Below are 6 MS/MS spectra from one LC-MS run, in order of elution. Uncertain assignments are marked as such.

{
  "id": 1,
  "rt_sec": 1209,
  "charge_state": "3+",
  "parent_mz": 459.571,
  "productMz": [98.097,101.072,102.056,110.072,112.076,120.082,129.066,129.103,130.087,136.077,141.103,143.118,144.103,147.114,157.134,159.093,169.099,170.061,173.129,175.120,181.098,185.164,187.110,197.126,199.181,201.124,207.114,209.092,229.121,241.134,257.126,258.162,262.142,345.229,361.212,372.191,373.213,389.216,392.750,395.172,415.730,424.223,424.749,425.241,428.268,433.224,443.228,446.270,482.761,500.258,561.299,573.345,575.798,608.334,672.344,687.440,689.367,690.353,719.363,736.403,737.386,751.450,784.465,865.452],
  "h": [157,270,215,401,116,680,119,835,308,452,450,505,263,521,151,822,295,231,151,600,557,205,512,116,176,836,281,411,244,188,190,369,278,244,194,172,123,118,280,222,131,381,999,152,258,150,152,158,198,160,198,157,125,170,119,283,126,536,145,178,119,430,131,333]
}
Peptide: EPWVEQDK[Methyl]FGK (0.65); or EPWVEQD[Methyl]KFGK (0.20)
The peaks do not settle the modification site.
Source protein: 4-hydroxyphenylpyruvate dioxygenase (HPD, P32754)
Assignments (top candidate): y1-H2O = 129.10 | Imm-W = 159.09 | Imm-F = 120.08 | y1 = 147.11 | y2-NH3 = 187.11 | b2-H2O = 209.09 | y7-H2O++ = 424.22 | y7 = 865.45 | y1-NH3 = 130.09 | Imm-Q = 101.07 | b3-H2O = 395.17 | a1 = 102.06 | y8++ = 482.76 | y6 = 736.40 | y5 = 608.33 | y7++ = 433.22 | y6-NH3 = 719.36 | y9++ = 575.80

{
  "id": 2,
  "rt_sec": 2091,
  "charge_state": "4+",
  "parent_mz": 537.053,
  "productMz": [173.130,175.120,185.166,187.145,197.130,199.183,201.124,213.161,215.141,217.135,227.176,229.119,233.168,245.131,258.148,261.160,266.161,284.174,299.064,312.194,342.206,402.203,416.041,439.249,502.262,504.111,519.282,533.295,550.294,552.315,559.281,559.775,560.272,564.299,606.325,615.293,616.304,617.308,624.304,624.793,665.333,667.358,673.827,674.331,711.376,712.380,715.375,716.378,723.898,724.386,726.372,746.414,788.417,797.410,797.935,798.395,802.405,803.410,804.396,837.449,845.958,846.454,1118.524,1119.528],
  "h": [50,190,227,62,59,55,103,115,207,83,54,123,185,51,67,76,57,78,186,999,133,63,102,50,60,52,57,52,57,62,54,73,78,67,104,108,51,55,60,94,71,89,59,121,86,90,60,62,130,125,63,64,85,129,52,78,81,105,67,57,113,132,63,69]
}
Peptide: IVEIPFNSTNK[Methyl]YQLSIHK (0.35)
Assignments: a2 = 185.17 | b3 = 342.21 | y14++ 13C = 846.45 | y12++ = 723.90 | b2 = 213.16 | y14++ = 845.96 | y13-H2O++ = 788.42 | y2 = 284.17 | y14+++ = 564.30 | y12-NH3++ = 715.38 | y2-H2O = 266.16 | y14-NH3++ = 837.45

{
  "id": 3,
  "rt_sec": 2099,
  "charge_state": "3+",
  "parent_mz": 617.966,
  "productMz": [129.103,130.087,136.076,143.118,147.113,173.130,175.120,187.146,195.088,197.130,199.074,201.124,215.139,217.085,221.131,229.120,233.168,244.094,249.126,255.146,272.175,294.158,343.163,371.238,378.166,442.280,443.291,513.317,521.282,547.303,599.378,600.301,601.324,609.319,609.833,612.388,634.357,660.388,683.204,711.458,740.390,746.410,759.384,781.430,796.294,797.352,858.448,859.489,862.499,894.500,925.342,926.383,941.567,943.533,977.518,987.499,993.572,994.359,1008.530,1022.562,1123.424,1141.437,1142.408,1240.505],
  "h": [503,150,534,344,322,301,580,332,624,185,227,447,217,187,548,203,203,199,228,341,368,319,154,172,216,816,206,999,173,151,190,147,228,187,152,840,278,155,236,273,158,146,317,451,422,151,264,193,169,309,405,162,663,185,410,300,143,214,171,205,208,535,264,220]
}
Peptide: [Formyl]-GQDHC[Carbamidomethyl]GIESEVVAGIPR (0.45)
Assignments: y5 = 513.32 | y6 = 612.39 | y4 = 442.28 | y1 = 175.12 | b10 = 1141.44 | b7 = 796.29 | b8 = 925.34 | y2 = 272.18 | y2-NH3 = 255.15 | y7 = 711.46 | b11 = 1240.51 | b9-H2O = 994.36 | b10-H2O = 1123.42

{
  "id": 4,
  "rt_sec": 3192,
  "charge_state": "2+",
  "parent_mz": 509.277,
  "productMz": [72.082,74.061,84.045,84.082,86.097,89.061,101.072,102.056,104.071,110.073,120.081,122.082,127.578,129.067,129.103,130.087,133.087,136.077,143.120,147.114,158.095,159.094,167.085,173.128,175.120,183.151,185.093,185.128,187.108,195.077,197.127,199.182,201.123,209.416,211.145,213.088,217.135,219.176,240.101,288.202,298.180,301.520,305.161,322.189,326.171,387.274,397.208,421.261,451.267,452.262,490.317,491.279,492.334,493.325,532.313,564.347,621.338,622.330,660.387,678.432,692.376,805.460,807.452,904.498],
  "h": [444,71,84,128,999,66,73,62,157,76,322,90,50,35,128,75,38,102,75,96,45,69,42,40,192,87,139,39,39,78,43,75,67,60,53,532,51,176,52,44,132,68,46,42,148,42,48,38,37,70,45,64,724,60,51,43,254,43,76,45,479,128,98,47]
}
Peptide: [Formyl]-SPIAEAVFR (0.85)
Matched intensity: 55%; Source protein: Low molecular weight phosphotyrosine protein phosphatase (ACP1, P24666); Residues the ladder does not order: S1-P2, E5-A6
Assignments: Imm-L/I = 86.10 | b2 = 213.09 | y6 = 692.38 | Imm-V = 72.08 | Imm-F = 120.08 | y5 = 621.34 | y1 = 175.12 | b3 = 326.17 | a2 = 185.09 | a3 = 298.18 | y7 = 805.46 | int. PI-CO = 183.15 | Imm-E-H2O = 84.05 | b2-H2O = 195.08 | Imm-E = 102.06 | int. PI = 211.15 | b4 = 397.21 | y2-NH3 = 305.16 | y1-NH3 = 158.10 | y2 = 322.19 | int. IA = 185.13 | y3 = 421.26

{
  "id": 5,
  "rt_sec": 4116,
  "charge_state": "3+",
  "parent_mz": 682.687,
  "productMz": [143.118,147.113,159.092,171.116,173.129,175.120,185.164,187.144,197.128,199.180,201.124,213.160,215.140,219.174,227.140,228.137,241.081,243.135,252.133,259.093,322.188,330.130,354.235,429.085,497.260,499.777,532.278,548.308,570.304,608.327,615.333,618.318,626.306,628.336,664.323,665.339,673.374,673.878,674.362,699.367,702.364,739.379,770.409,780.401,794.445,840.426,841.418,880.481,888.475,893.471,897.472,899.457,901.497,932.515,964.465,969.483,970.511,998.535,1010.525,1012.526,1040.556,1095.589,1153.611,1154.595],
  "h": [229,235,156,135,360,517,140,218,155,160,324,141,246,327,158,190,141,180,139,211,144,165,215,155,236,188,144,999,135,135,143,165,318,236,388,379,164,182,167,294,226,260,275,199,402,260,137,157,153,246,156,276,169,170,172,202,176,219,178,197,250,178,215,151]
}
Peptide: [Formyl]-TEAEIAHIALETLEGHQR (0.85)
Matched intensity: 24%; Source protein: Flotillin-1 (FLOT1, O75955); Residues the ladder does not order: T1-E2, I5-A6, H7-I8, G15-Q17
Assignments: y1 = 175.12 | y14++ = 794.45 | y5 = 626.31 | y7 = 840.43 | y6 = 739.38 | y4 = 497.26 | y12++ = 702.36 | y10 = 1153.61 | b2 = 259.09 | y8 = 969.48 | b9 = 964.47 | b3 = 330.13 | int. IAH = 322.19 | b2-H2O = 241.08

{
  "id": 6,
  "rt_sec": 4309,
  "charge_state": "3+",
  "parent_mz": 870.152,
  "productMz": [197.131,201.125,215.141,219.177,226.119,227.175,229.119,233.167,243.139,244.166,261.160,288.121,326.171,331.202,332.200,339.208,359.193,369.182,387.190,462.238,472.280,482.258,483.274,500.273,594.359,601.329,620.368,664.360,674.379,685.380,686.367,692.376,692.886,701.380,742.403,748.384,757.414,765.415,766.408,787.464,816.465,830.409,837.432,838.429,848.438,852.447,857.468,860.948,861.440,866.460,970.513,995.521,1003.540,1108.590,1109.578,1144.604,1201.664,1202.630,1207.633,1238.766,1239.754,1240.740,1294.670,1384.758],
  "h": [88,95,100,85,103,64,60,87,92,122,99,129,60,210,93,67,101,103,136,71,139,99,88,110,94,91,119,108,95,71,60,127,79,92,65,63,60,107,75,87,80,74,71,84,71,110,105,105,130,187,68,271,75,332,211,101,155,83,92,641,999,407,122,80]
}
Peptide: IK[Methyl]LIDM[Oxidation]LSEAGLSVIETTSFVSPK (0.20); or IKLIDM[Oxidation]LSE[Methyl]AGLSVIETTSFVSPK (0.10); or IKLID[Methyl]M[Oxidation]LSEAGLSVIETTSFVSPK (0.05)
The peaks do not settle the modification site.
Assignments (top candidate): y10 = 1108.59 | y9 = 995.52 | y3 = 331.20 | y8 = 866.46 | b11 = 1201.66 | int. SEA = 288.12 | b13-H2O++ = 692.38 | y2 = 244.17 | y12 = 1294.67 | y6 = 664.36 | y7 = 765.42 | b13++ = 701.38 | y11 = 1207.63 | b11++ = 601.33 | b13-NH3 = 1384.76 | b13-NH3++ = 692.89 | y8-H2O = 848.44 | b14-NH3++ = 742.40 | y7-NH3 = 748.38

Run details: The biological material was derived from Homo sapiens. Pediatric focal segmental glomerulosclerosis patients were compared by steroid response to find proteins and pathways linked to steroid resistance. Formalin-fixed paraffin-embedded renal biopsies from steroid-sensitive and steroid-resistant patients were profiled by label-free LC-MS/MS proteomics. Sample details: material: kidney biopsy, formalin-fixed paraffin-embedded; clinical group: focal segmental glomerulosclerosis (children). Proteins were cut into peptides with trypsin. Instrument and fragmentation method: Q Exactive HF, HCD.